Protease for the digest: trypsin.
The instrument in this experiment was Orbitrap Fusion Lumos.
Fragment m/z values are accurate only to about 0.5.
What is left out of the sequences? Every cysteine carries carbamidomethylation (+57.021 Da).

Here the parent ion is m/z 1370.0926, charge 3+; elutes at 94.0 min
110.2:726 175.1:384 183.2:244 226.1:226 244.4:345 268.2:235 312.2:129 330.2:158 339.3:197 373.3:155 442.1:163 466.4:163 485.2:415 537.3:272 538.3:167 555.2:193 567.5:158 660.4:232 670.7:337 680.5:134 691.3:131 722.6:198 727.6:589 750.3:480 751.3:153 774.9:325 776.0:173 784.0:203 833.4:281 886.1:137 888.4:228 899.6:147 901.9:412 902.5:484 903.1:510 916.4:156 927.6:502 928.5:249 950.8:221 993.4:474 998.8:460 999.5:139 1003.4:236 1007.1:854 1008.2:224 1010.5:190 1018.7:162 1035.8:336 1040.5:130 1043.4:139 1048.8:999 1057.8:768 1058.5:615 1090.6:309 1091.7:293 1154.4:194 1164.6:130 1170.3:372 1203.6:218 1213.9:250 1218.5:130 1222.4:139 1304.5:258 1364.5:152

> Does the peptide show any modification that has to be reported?
No.

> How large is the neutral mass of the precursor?
Mass (neutral) 4107.256 Da, computed as (m/z − 1.00728) × 3.

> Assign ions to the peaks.
y1 +R	175.1
y3 +VV	373.3
y6 +SAE	660.4
y9 +PGI	927.6
y10 +Y	1090.6
y11 +I	1203.6
y20++	1048.8
y23++ +HPI	1222.4
b4	485.2
b7 +PPA	750.3
b9 +PY	1010.5
b11 +GS	1154.4
b13++ +GE	670.7
b14++ +L	727.6
b15++ +I	784.0
b16++ +V	833.4
b17++ +H	901.9
b19++ +PI	1007.1
b20++ +T	1057.8
b22++ +PQ	1170.3
b23++ +P	1218.5
y5-H2O	555.2
imm. H	110.2
b7 isotope	751.3
y9 isotope	928.5

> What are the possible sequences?
RLNTPPAPYGSGELIVHPITPQPIGVVTIYPGISAEVVR (99%)

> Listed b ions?
b4, b7, b9, b11, b13, b14, b15, b16, b17, b19, b20, b22 and b23.

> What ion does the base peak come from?
Ion: y20++. m/z: 1048.8. Corresponds to the last 20 residues (TPQPIGVVTIYPGISAEVVR), charge 2+.

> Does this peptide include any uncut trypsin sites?
Cleavage was missed after R1, for a total of 1.